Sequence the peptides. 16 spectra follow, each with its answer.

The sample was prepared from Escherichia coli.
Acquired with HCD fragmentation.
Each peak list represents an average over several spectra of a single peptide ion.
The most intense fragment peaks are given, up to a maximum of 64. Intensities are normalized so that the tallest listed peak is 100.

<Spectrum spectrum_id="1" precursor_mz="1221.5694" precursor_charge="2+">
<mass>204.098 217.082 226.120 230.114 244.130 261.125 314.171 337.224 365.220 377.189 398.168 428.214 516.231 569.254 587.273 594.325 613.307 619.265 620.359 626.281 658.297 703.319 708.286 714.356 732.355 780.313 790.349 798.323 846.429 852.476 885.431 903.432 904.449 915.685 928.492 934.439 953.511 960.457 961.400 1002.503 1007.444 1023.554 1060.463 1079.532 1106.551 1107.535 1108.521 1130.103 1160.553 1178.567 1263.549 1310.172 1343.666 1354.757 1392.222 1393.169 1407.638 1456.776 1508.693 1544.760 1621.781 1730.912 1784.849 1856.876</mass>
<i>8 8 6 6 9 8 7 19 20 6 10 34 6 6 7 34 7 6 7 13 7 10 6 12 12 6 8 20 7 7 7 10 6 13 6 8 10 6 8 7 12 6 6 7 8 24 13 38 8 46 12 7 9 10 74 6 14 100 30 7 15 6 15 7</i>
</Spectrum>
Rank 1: LASDEAAYITGETLHVNGGMYMV
Match probability: 0.90
Theoretical neutral mass: 2441.1243 Da
Marked peaks:
516.231 b5
569.254 b6-H2O
587.273 b6
658.297 b7
934.439 b9
1007.444 y9
1407.638 y13
1508.693 y14
1621.781 y15
1784.849 y16

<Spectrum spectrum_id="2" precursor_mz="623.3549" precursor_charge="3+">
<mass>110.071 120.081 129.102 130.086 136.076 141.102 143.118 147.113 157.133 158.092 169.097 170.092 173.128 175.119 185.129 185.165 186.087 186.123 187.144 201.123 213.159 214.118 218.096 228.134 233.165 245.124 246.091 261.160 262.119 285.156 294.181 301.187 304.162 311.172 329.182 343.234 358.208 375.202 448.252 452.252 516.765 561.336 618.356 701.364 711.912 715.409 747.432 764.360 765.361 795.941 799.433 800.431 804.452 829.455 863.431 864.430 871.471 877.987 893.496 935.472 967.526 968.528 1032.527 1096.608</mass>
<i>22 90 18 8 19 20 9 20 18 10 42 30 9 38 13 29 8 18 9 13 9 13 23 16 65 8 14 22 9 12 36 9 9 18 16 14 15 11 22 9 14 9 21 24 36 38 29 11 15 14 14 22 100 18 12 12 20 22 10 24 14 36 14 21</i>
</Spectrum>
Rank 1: LFNAGIRPAVNPGISVSR
Match probability: 0.99
Theoretical neutral mass: 1867.0428 Da
Marked peaks:
120.081 immonium F
141.102 int(PA-CO)
158.092 y1-NH3
169.097 int(PA)
173.128 int(IS-CO)
175.119 y1
186.087 int(NA)
186.123 int(VN-CO)
201.123 int(IS)
214.118 int(VN)
233.165 a2
245.124 y2-NH3
261.160 b2
262.119 int(FN)
285.156 int(AVN)
311.172 int(VNP)
358.208 y7++
375.202 b3
448.252 y4
561.336 y5
618.356 y6
711.912 y14++
715.409 y7
747.432 y15++
795.941 y16-NH3++
804.452 y16++
829.455 y8
877.987 y17++
1096.608 y11

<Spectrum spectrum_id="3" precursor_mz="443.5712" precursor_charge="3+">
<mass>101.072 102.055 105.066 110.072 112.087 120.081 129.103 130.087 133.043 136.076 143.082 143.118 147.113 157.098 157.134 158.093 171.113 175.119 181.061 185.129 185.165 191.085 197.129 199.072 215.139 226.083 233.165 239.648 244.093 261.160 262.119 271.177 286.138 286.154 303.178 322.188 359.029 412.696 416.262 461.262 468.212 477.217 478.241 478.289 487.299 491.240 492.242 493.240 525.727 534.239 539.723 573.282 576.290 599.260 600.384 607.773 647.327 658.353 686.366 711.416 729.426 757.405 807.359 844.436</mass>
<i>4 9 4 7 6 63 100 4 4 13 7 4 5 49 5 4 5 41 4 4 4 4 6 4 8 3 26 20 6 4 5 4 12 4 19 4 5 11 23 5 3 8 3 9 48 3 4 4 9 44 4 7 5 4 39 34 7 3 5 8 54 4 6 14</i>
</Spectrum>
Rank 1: LGVSQSALSHAMK
Match probability: 0.90
Theoretical neutral mass: 1327.6918 Da
Marked peaks:
101.072 immonium Q
110.072 immonium H
129.103 y1-H2O
130.087 y1-NH3
143.118 a2
147.113 y1
171.113 b2
478.241 y9-NH3++
573.282 y5
686.366 y6
757.405 y7
844.436 y8

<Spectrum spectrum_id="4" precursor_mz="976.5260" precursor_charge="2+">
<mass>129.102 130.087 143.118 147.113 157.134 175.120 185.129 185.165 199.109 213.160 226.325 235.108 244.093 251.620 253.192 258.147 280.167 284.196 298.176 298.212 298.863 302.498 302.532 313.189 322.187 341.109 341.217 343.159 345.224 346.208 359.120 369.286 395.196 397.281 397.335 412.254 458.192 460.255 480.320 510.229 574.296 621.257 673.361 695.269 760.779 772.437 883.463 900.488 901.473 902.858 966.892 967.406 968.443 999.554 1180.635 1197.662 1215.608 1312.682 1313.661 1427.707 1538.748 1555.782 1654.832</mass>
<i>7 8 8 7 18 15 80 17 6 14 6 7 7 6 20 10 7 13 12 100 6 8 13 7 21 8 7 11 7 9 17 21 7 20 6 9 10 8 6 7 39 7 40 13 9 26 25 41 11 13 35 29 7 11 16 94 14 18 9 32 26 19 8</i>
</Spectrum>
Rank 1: LALVQDDPTVQVVNNAQK
Match probability: 0.99
Theoretical neutral mass: 1951.0375 Da
Marked peaks:
129.102 y1-H2O
130.087 y1-NH3
147.113 y1
157.134 a2
185.129 b2
185.165 int(LV-CO)
199.109 int(PT)
213.160 int(LV)
244.093 int(QD)
258.147 y2-NH3
280.167 int(PTV-H2O)
284.196 int(ALV)
298.176 int(PTV)
298.212 b3
313.189 int(VVN)
341.217 int(LVQ)
343.159 int(VQD)
346.208 y3
359.120 int(QDD)
369.286 a4
397.281 b4
412.254 int(ALVQ)
458.192 int(VQDD)
460.255 y4
574.296 y5
673.361 y6
772.437 y7
883.463 y8-NH3
900.488 y8
999.554 y9
1180.635 b11
1197.662 y11
1312.682 y12
1427.707 y13
1538.748 y14-NH3
1555.782 y14
1654.832 y15

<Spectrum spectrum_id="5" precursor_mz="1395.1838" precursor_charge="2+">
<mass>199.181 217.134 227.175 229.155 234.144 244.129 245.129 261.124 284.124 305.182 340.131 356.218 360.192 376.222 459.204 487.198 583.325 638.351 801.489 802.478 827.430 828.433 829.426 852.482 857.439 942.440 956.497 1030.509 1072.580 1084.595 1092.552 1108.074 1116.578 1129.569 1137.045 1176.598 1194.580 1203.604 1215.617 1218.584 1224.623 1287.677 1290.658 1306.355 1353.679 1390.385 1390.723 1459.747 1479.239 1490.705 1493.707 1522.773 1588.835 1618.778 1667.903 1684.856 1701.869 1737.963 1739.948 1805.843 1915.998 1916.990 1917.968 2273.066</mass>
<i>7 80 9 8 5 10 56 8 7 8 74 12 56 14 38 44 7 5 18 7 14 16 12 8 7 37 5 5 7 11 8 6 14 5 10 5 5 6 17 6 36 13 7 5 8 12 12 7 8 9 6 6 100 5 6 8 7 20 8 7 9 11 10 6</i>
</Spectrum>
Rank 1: LLEYPDAALWQHQQEMFEAIAASK
Match probability: 0.90
Theoretical neutral mass: 2788.3531 Da
Marked peaks:
199.181 a2
227.175 b2
234.144 y2
305.182 y3
356.218 b3
376.222 y4
1224.623 y11
1805.843 b15-NH3

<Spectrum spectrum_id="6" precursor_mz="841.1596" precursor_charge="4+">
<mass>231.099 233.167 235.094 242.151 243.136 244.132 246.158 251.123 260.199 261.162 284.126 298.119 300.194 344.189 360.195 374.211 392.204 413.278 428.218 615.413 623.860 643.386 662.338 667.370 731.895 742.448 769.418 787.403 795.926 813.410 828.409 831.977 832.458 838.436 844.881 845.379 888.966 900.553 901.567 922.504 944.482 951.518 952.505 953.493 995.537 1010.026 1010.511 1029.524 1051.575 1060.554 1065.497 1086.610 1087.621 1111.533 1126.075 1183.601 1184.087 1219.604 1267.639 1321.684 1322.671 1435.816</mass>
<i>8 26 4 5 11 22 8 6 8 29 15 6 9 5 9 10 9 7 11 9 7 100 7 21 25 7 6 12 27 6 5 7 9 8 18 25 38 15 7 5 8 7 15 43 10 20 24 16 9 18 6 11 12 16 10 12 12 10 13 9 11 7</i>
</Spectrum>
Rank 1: LFMMFASPADMTLEWQESGVEGANRFLKR
Match probability: 0.90
Theoretical neutral mass: 3360.6094 Da
Marked peaks:
233.167 a2
244.132 int(SGV)
261.162 b2
284.126 int(PAD)
344.189 int(TLE)
392.204 b3
623.860 y11++
667.370 y12++
731.895 y13++
787.403 y14-NH3++
795.926 y14++
888.966 y15++
944.482 y16-H2O++
953.493 y16++
1010.026 y17++
1010.511 y17++ isotope
1060.554 y18++
1126.075 y19++
1183.601 y20++
1184.087 y20++ isotope
1267.639 y22++

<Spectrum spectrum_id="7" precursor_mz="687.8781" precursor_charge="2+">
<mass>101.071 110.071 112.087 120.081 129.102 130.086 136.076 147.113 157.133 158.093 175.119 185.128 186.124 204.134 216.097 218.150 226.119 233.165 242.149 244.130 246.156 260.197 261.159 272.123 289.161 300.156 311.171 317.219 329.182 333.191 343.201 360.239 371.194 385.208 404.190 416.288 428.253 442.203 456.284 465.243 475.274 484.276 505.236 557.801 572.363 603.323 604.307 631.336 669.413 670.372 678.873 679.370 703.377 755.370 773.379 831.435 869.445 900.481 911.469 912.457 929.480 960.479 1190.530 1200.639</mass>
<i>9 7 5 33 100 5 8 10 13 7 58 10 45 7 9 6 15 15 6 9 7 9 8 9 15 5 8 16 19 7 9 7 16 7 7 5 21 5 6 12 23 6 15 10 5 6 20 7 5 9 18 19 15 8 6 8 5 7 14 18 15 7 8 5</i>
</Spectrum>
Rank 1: LFGKPEIDGSRR
Match probability: 0.99
Theoretical neutral mass: 1373.7415 Da
Marked peaks:
112.087 immonium R-NH3
120.081 immonium F
158.093 y1-NH3
175.119 y1
233.165 a2
261.159 b2
333.191 int(FGK)
465.243 y8++
475.274 y4
557.801 y10++
631.336 y11++
678.873 p-H2O++
679.370 p-NH3++
900.481 b8
911.469 y8-H2O
912.457 y8-NH3
929.480 y8
1200.639 b11

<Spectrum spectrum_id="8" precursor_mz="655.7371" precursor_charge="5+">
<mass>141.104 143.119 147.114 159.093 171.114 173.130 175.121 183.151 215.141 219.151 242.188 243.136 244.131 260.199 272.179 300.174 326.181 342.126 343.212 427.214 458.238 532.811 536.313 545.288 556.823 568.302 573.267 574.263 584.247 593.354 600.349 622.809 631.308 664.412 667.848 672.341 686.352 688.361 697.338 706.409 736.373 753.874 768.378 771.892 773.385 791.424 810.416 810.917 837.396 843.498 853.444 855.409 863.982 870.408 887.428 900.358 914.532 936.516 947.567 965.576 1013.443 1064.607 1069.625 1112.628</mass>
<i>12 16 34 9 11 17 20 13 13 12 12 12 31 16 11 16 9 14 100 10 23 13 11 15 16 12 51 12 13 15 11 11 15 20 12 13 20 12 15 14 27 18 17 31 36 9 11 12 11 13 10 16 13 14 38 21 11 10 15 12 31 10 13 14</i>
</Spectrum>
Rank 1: LEALHERHEEVQALLGDAQTIADQERFR
Match probability: 0.90
Theoretical neutral mass: 3273.6491 Da
Marked peaks:
175.121 y1
215.141 a2
243.136 b2
568.302 y9++
622.809 b10++
667.848 y11++
672.341 b11++
736.373 b12++
753.874 y13++
771.892 b13++
810.416 y14++
810.917 y14++ isotope

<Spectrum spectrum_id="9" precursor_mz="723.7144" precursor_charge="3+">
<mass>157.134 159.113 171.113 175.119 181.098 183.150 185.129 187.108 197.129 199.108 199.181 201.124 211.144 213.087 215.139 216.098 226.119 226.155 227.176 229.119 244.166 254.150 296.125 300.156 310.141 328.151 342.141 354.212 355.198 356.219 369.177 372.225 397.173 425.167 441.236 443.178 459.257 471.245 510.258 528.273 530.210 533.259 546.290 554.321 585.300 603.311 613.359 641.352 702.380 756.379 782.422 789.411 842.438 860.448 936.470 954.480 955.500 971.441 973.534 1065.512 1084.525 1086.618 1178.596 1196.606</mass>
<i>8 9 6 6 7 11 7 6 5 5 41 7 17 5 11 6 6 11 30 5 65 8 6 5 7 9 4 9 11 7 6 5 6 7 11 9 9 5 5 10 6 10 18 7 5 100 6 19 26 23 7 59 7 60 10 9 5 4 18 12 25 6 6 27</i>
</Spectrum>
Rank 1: LLEDGIDPTELLASVGSSQPK
Match probability: 0.99
Theoretical neutral mass: 2168.1212 Da
Marked peaks:
157.134 int(LA-CO)
159.113 int(SV-CO)
171.113 int(GI)
181.098 int(PT-H2O)
185.129 int(LA)
187.108 int(SV)
199.108 int(PT)
199.181 a2
201.124 int(ID-CO)
213.087 int(DP)
216.098 int(SQ)
226.119 int(QP)
226.155 y2-H2O
227.176 b2
229.119 int(ID)
244.166 y2
310.141 int(PTE-H2O)
328.151 int(PTE)
354.212 y3-H2O
355.198 y3-NH3
356.219 b3
372.225 y3
441.236 int(PTEL)
443.178 int(DPTE)
459.257 y4
471.245 b4
510.258 b5-H2O
546.290 y5
554.321 int(PTELL)
585.300 y6-H2O
603.311 y6
613.359 a6
641.352 b6
702.380 y7
756.379 b7
789.411 y8
842.438 y9-H2O
860.448 y9
936.470 b9-H2O
954.480 b9
973.534 y10
1065.512 b10-H2O
1086.618 y11
1178.596 b11-H2O
1196.606 b11

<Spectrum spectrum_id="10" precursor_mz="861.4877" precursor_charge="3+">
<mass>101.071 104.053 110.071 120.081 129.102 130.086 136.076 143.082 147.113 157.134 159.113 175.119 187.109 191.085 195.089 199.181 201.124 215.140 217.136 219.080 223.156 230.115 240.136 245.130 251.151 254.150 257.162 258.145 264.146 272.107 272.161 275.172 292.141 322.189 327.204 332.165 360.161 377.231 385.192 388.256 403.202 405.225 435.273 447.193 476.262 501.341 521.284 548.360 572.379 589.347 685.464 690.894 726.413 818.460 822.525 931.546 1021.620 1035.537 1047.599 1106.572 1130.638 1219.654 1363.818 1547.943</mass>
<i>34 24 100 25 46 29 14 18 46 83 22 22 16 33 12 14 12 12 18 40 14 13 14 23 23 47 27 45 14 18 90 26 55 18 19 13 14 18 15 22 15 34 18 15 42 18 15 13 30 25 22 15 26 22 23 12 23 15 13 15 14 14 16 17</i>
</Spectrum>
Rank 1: LASMLDPGHLALTQIAQHLALLQK
Match probability: 0.99
Theoretical neutral mass: 2581.4414 Da
Marked peaks:
101.071 immonium Q
104.053 immonium M
110.071 immonium H
129.102 y1-H2O
130.086 y1-NH3
147.113 y1
157.134 a2
191.085 int(SM-CO)
195.089 int(GH)
215.140 int(LT)
217.136 int(ML-CO)
219.080 int(SM)
223.156 int(HL-CO)
230.115 int(TQ)
245.130 int(ML)
251.151 int(HL)
254.150 b3-H2O
257.162 y2-H2O
258.145 y2-NH3
272.161 b3
275.172 y2
292.141 int(PGH)
322.189 int(HLA)
332.165 int(SML)
360.161 int(MLD)
385.192 b4-H2O
388.256 y3
403.202 b4
405.225 int(PGHL)
435.273 int(HLAL)
447.193 int(SMLD)
476.262 int(PGHLA)
501.341 y4
572.379 y5
589.347 int(PGHLAL)
685.464 y6
822.525 y7
1021.620 y9
1035.537 b10
1106.572 b11
1219.654 b12
1363.818 y12
1547.943 y14

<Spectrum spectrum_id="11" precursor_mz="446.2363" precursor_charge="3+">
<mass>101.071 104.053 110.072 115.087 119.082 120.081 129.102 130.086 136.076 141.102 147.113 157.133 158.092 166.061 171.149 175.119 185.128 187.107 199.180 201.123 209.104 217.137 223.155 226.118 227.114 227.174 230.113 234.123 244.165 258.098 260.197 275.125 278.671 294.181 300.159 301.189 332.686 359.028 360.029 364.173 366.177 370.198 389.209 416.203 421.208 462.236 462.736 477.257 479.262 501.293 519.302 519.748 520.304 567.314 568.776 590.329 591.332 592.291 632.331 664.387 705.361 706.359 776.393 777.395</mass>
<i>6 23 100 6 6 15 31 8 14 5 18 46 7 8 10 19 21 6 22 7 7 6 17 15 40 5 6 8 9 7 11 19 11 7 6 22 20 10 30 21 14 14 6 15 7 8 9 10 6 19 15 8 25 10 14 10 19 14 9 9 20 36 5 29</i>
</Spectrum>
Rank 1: LHHIMLDIHHA
Match probability: 0.99
Theoretical neutral mass: 1335.6870 Da
Marked peaks:
104.053 immonium M
110.072 immonium H
209.104 y2-H2O
223.155 a2
227.114 y2
364.173 y3
366.177 int(DIH)
370.198 b3-H2O
477.257 y4
479.262 int(LDIH)
501.293 b4
592.291 y5
632.331 b5
705.361 y6

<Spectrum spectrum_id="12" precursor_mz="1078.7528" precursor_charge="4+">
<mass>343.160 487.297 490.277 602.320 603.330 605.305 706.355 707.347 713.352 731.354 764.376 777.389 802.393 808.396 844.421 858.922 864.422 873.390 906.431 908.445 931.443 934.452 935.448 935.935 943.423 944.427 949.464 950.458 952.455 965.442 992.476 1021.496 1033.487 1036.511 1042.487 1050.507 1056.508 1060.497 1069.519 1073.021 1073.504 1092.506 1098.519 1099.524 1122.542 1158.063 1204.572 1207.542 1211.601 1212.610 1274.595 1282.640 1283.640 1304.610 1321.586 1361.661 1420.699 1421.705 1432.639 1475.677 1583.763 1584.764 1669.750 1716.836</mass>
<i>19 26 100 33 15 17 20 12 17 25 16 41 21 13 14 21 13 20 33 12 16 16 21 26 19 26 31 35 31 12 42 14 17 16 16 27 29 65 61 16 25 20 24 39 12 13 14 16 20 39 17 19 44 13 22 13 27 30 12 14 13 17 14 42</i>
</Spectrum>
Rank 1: LGQEVWKEGDKSFYFDTNVAYSVAQQNDWEATDPAFR
Match probability: 0.90
Theoretical neutral mass: 4310.9821 Da
Marked peaks:
490.277 y4
605.305 y5
706.355 y6
707.347 y6 isotope
713.352 b6
777.389 y7
906.431 y8
965.442 b16++
1073.021 b18++
1092.506 y9
1122.542 b19++
1158.063 b20++
1207.542 y10
1274.595 b22-NH3++
1321.586 y11
1432.639 y12-NH3

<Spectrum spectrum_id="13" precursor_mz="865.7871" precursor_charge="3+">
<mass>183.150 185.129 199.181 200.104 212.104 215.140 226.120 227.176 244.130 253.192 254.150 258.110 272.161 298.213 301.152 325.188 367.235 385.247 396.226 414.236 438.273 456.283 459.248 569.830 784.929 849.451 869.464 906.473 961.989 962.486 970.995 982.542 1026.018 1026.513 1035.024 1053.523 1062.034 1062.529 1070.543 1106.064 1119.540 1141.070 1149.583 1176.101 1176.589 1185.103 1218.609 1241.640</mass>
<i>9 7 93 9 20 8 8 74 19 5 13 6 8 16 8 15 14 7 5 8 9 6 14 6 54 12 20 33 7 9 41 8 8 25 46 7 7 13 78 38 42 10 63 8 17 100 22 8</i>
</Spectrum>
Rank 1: LLASAAQENEPFWRLPLAEFHR
Match probability: 0.99
Theoretical neutral mass: 2594.3394 Da
Marked peaks:
185.129 int(LA)
199.181 a2
200.104 int(AQ)
227.176 b2
254.150 int(LAS-H2O)
258.110 int(QE)
272.161 int(LAS)
298.213 b3
301.152 int(ASAA)
367.235 b4-H2O
385.247 b4
438.273 b5-H2O
456.283 b5
459.248 y3
569.830 y9++
784.929 y12++
849.451 y13++
869.464 y7
906.473 y14++
961.989 y15-H2O++
962.486 y15-NH3++
970.995 y15++
982.542 y8
1026.018 y16-H2O++
1026.513 y16-NH3++
1035.024 y16++
1062.034 y17-NH3++
1062.529 y17-NH3++ isotope
1070.543 y17++
1106.064 y18++
1141.070 y19-NH3++
1149.583 y19++
1176.101 y20-H2O++
1176.589 y20-NH3++
1185.103 y20++
1241.640 y21++

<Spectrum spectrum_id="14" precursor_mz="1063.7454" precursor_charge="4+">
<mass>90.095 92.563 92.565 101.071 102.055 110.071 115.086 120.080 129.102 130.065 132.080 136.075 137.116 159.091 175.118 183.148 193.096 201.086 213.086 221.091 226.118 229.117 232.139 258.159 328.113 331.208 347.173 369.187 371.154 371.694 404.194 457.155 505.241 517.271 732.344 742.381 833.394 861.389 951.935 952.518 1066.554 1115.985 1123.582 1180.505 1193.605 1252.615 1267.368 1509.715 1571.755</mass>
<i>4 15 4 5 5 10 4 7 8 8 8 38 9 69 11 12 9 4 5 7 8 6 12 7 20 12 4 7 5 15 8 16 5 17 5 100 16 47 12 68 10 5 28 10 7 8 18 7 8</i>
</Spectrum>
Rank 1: LDDSAEKIIHTQGYPMCPDDEVWVADAEGNPLPQGEVGR
Match probability: 0.90
Theoretical neutral mass: 4250.9525 Da
Marked peaks:
101.071 immonium Q
102.055 immonium E
110.071 immonium H
136.075 immonium Y
159.091 immonium W
175.118 y1
193.096 int(GY-CO)
201.086 int(AE)
213.086 int(PD)
221.091 int(GY)
226.118 int(PQ)
229.117 b2
232.139 y2
328.113 int(PDD)
331.208 y3
371.694 y7++
457.155 int(PDDE)
517.271 y5
742.381 y7
951.935 b17++
952.518 y9
1066.554 y10
1123.582 y11
1252.615 y12
1509.715 y15
1571.755 b14

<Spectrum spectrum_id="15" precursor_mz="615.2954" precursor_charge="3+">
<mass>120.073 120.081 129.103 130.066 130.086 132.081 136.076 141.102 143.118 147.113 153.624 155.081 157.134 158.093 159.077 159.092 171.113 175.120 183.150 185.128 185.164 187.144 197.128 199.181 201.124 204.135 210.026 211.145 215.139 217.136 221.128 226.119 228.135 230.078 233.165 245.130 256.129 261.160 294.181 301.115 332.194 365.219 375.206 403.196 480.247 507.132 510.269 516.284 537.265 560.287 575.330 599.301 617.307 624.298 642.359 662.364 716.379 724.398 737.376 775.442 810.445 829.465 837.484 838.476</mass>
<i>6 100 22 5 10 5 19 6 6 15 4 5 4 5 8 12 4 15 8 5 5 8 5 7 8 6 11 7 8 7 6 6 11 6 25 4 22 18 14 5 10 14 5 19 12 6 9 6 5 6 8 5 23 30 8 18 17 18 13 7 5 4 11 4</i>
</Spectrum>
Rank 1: LFLC[+57.0215]C[+57.0215]ADNLISGN[+0.9840]AFK
Match probability: 0.99
Theoretical neutral mass: 1842.8644 Da
Marked peaks:
120.081 immonium F
129.103 y1-H2O
130.086 y1-NH3
147.113 y1
233.165 a2
261.160 b2
294.181 y2
301.115 int(ADN)
365.219 y3
480.247 y4
507.132 int(C[+57.0215]C[+57.0215]AD)
537.265 y5
624.298 y6
737.376 y7

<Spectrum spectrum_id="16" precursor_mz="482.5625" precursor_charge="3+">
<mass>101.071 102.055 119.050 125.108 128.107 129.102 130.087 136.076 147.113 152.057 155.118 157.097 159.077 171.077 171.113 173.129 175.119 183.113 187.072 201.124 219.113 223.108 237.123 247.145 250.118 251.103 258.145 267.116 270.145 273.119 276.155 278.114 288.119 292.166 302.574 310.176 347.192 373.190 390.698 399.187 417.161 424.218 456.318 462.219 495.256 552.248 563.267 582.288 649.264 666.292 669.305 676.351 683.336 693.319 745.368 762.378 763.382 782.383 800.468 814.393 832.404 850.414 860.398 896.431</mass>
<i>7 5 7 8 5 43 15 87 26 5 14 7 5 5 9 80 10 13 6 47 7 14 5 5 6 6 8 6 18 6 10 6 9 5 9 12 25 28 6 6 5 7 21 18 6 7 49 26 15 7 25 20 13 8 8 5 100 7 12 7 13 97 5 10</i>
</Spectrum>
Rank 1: KYMENPTSANYK
Match probability: 0.99
Theoretical neutral mass: 1444.6657 Da
Marked peaks:
102.055 immonium E
129.102 y1-H2O
130.087 y1-NH3
136.076 immonium Y
147.113 y1
273.119 int(SAN)
292.166 b2
310.176 y2
390.698 y7++
424.218 y3
495.256 y4
552.248 b4
582.288 y5
649.264 b5-NH3
666.292 b5
683.336 y6
762.378 y7-H2O